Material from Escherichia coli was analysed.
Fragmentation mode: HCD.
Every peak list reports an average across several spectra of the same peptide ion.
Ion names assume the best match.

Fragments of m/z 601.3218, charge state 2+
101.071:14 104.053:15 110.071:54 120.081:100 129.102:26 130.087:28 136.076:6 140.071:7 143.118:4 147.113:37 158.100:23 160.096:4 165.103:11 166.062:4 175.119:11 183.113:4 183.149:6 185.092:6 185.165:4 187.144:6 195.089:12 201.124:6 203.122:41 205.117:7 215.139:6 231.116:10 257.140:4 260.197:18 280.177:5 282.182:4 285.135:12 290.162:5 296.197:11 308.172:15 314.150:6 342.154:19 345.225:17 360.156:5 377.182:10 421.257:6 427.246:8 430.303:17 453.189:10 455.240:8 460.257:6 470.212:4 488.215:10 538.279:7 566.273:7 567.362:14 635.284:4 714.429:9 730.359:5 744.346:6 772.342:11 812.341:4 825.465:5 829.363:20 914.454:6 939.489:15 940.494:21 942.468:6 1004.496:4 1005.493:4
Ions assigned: 147.11 y1 +K, 260.20 y2 +L, 430.30 y4 +GI, 567.36 y5 +H, 714.43 y6 +F, 360.16 b3 +Q[Gln->pyro-Glu]TF, 488.22 b4 +Q, 635.28 b5 +F, 772.34 b6 +H, 829.36 b7 +G, 129.10 y1-H2O, 130.09 y1-NH3, 825.47 y7-NH3, 812.34 b7-NH3, 185.09 a2, 744.35 a6, 195.09 HG internal, 257.14 FH-CO internal, 285.14 FH internal, 308.17 HGI internal, 342.15 FHG internal, 377.18 TFQ internal, 421.26 HGIL internal, 455.24 FHGI internal, 470.21 QFHG internal, 101.07 imm. Q, 110.07 imm. H, 120.08 imm. F
Putative IDs:
1. Q[Gln->pyro-Glu]TFQFHGILK - confident, 99%
Modifications: cyclisation to pyroglutamate on Q1 | Molecular formula: C58H84N14O14 | Monoisotopic mass: 1200.6291 Da | Matched intensity: 60% | Backbone bonds with an ion: 7 of 9 | From protein: Sulfite reductase [NADPH] hemoprotein beta-component (cysI, P17846) | Protein positions: 118-127